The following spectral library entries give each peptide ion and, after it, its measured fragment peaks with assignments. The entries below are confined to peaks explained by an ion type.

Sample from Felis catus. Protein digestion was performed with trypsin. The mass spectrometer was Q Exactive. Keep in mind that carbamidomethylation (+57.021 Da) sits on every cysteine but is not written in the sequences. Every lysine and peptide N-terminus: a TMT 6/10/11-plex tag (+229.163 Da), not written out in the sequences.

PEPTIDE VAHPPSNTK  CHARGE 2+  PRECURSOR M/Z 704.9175
110.071 12 imm H
181.108 4 internal-AH-CO
209.103 7 internal-AH
230.170 72 tag ion
235.118 7 internal-HP
301.243 33 a(1)
329.238 61 b(1)
372.279 15 a(2)
376.275 12 y(1)
388.228 10 y(5)^2+
396.186 4 internal-PPSN
400.274 100 b(2)
436.754 39 y(6)^2+
477.322 9 y(2)
505.286 4 y(7)^2+
509.338 44 a(3)
537.333 76 b(3)
591.364 7 y(3)
634.386 4 b(4)
678.398 11 y(4)
775.449 30 y(5)
854.492 3 y(6)-H2O
855.472 4 y(6)-NH3
872.501 87 y(6)
1009.556 4 y(7)
1080.592 4 y(8)
Confidence: near certain